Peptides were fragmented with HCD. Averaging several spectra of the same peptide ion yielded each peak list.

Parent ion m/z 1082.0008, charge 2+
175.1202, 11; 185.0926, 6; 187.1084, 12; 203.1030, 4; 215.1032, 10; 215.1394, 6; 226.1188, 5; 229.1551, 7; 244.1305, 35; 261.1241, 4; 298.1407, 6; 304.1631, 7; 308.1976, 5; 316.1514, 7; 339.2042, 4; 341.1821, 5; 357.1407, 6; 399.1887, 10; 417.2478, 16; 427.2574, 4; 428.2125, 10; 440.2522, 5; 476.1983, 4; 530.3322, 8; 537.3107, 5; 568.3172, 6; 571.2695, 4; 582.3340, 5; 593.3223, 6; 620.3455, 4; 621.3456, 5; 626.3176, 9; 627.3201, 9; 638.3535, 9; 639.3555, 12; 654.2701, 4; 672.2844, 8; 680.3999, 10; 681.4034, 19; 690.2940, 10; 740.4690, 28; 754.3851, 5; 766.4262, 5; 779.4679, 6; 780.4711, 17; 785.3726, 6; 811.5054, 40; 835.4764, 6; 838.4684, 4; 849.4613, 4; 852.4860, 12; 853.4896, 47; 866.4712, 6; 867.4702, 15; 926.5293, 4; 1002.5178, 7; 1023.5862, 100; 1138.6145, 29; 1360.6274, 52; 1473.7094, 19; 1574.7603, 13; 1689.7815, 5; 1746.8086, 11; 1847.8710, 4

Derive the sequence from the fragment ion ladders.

The precursor appears at m/z 1082.0008 with charge 2+; its neutral mass is 2161.987 Da.

y series (read from the C-terminus; start 19.018, water plus a proton):
y1 175.1202: +156.1024 = R
y2 304.1631: +129.0429 = E
y3 417.2478: +113.0847 = L/I
y4 530.3322: +113.0844 = L/I
y6 740.4690: +210.1368 = a gap, perhaps L/I + P
y7 811.5054: +71.0364 = A
y8 926.5293: +115.0239 = D
y9 1023.5862: +97.0569 = P
y10 1138.6145: +115.0283 = D
y11 1360.6274: +222.0129 = C(+119.00)
y12 1473.7094: +113.0820 = L/I
y13 1574.7603: +101.0509 = T
y14 1689.7815: +115.0212 = D
What remains between the final y ion and the whole peptide (MH+)? 473.21 = a gap that this step does not resolve

Reading the b ions from the N-terminus, with a proton (1.007) as the start:
b2 215.1032: +214.0959 = a gap, perhaps D + V
b3 316.1514: +101.0482 = T
b? 690.2940: +374.1426 = a gap that this step does not resolve

Given the precursor mass, the b ion at 316.1514 and the y ion at 1689.7815 break bonds that are 158.07 apart: a gap, perhaps A + S, or G + T

Result: [214.0959]T[158.07]DTLC(cys)DPDA[210.1368]LLER, incomplete where a mass is shown. I and L are not distinguished.

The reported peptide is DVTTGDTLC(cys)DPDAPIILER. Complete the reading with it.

Gap 214.0959 -> DV (214.095)
Gap 158.07 -> TG (158.069)
Gap 210.1368 -> PI (210.137)
Whole peptide: calculated 2161.987 Da, measured 2161.987.

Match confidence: 0.99
Marked peaks: 175.1202 (y1) | 185.0926 (int. TT-H2O) | 187.1084 (a2) | 203.1030 (int. TT) | 215.1032 (b2) | 215.1394 (int. TL) | 298.1407 (b3-H2O) | 304.1631 (y2) | 316.1514 (b3) | 399.1887 (b4-H2O) | 417.2478 (y3) | 530.3322 (y4) | 672.2844 (b7-H2O) | 690.2940 (b7) | 740.4690 (y6) | 785.3726 (b8-H2O) | 811.5054 (y7) | 926.5293 (y8) | 1023.5862 (y9) | 1138.6145 (y10) | 1360.6274 (y11) | 1473.7094 (y12) | 1574.7603 (y13) | 1689.7815 (y14) | 1847.8710 (y16)